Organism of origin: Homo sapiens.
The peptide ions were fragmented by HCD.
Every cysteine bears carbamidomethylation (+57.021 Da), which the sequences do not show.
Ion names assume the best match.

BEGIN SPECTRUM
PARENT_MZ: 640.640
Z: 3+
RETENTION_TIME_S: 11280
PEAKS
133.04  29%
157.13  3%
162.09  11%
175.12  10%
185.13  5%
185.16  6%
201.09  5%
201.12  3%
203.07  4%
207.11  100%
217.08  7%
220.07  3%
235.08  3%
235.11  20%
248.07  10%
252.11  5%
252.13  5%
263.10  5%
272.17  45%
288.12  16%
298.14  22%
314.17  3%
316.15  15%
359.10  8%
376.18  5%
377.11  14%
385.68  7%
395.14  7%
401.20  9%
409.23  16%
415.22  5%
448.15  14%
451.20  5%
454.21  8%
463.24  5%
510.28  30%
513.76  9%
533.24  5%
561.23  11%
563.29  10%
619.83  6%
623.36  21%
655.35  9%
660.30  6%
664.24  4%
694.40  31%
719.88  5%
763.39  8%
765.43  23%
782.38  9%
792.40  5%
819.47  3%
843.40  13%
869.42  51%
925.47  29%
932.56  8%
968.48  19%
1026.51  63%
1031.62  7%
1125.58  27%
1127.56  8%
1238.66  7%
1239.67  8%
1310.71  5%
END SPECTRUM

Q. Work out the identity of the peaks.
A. 133.04 imm C(cam); 157.13 internal-AL-28; 175.12 y1; 185.13 internal-AL; 201.09 internal-EA; 201.12 internal-VT; 207.11 a2; 217.08 internal-SE; 220.07 internal-CS-28; 235.11 b2; 248.07 internal-CS; 272.17 y2; 288.12 internal-SEA; 314.17 internal-EAL; 359.10 internal-CSE-18; 377.11 internal-CSE; 395.14 b3; 401.20 internal-SEAL; 409.23 y3; 448.15 internal-CSEA; 463.24 y8^2+; 510.28 y4; 513.76 y9^2+; 563.29 y10^2+; 619.83 y11^2+; 623.36 y5; 655.35 y12^2+; 664.24 b6-18; 694.40 y6; 763.39 y14^2+; 765.43 y7; 843.40 y15^2+; 925.47 y8; 1026.51 y9; 1125.58 y10; 1238.66 y11; 1239.67 y11 M+1

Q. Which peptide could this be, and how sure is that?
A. {"SFCSEALVTCAALTHPR": "99%"}

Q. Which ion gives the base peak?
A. mz=207.11; ion=a2; description=the first 2 residues (SF), charge 1+, minus CO

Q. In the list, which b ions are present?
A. b2 and b3.

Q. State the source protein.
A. Proline-, glutamic acid- and leucine-rich protein 1 (PELP1, Q8IZL8), residues 618 to 634.